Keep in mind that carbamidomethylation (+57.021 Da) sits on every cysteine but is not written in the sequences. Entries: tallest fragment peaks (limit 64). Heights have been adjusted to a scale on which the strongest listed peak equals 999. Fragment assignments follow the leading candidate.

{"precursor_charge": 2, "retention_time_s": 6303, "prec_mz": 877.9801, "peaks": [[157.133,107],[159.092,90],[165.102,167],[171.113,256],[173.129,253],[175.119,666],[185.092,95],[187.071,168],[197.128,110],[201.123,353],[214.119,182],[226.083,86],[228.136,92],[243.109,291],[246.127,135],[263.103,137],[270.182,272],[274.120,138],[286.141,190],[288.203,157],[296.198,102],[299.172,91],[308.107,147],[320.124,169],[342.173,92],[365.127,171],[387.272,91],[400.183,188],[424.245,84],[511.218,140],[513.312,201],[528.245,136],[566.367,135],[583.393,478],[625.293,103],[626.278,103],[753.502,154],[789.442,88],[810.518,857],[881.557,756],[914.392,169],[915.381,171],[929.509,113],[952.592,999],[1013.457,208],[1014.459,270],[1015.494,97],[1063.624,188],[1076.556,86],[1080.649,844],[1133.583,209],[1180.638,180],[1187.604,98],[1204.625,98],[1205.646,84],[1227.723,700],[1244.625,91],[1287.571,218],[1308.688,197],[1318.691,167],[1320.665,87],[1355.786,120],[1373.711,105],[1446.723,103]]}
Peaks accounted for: 175.119 [y1 +R] | 288.203 [y2 +I] | 387.272 [y3 +V] | 583.393 [y5 +PV] | 753.502 [y7 +GL] | 810.518 [y8 +G] | 881.557 [y9 +A] | 952.592 [y10 +A] | 1080.649 [y11 +Q] | 1227.723 [y12 +F] | 1355.786 [y13 +Q] | 187.071 [b2 +AD] | 286.141 [b3 +V] | 400.183 [b4 +N] | 528.245 [b5 +Q] | 566.367 [y5-NH3] | 1063.624 [y11-NH3] | 511.218 [b5-NH3] | 171.113 [int GL] | 197.128 [int PV] | 214.119 [int VN] | 228.136 [int GGL] | 243.109 [int NQ] | 296.198 [int PVV] | 299.172 [int AGGL]
Peptide call: ADVNQFQAAGGLPVVIR [99%]
Chemical formula: C78H127N23O23 | Theoretical neutral mass: 1753.9475 Da | Mass error: -1.1 ppm | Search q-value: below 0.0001 | From protein: Phosphogluconate dehydratase (edd1, Q1LB15) | Position in protein: 436-452 | Taxon: Cupriavidus metallidurans | Measured neutral mass: 1753.946 Da | Residues the ladder does not order: A1-D2, G11-L12, P13-V14

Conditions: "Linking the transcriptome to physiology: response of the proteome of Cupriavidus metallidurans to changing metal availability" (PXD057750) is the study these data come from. The sample was sourced from Cupriavidus metallidurans CH34. The sample: medium: Tris-buffered mineral salt medium with sodium gluconate. Enzyme: trypsin. Mass spectrometer: Orbitrap Exploris 480. Fragmentation method: HCD.